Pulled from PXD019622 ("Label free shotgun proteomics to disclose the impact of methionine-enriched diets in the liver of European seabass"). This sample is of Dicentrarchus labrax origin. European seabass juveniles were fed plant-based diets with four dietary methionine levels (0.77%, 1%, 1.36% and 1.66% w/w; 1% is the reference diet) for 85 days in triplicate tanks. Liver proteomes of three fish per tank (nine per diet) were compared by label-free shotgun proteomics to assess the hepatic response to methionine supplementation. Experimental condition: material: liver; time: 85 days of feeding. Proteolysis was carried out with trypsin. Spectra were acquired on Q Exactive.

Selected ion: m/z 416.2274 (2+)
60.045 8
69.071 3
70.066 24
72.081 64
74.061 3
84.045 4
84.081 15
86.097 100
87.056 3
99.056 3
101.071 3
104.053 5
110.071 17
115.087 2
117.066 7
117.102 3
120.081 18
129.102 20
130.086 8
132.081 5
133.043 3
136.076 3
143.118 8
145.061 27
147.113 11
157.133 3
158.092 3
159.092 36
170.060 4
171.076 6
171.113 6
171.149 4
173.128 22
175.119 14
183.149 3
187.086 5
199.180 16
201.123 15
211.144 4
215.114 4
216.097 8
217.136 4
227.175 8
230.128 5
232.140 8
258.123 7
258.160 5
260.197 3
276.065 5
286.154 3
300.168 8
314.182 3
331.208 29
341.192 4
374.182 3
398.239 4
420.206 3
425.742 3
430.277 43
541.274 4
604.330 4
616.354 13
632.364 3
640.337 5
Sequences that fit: {"SGAWVVGR": "99%"}
Calculated monoisotopic mass: 830.4399 Da | Bond coverage: 6 of 7 | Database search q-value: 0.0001 | Source protein: Flavin-containing monooxygenase (LOC127350579, A0A8C4DPE2) | Neutral mass: 830.440 Da | Order not shown by the fragments: S1-G2
Peak labels: y1 = 175.119, y2 = 232.140, y3 = 331.208, y4 = 430.277, y5 = 616.354, b2 = 145.061, b3 = 216.097, y1-NH3 = 158.092, y2-NH3 = 215.114, y3-NH3 = 314.182, y5-NH3++ = 300.168, a1 = 60.045, a2 = 117.066, imm. V = 72.081, imm. W = 159.092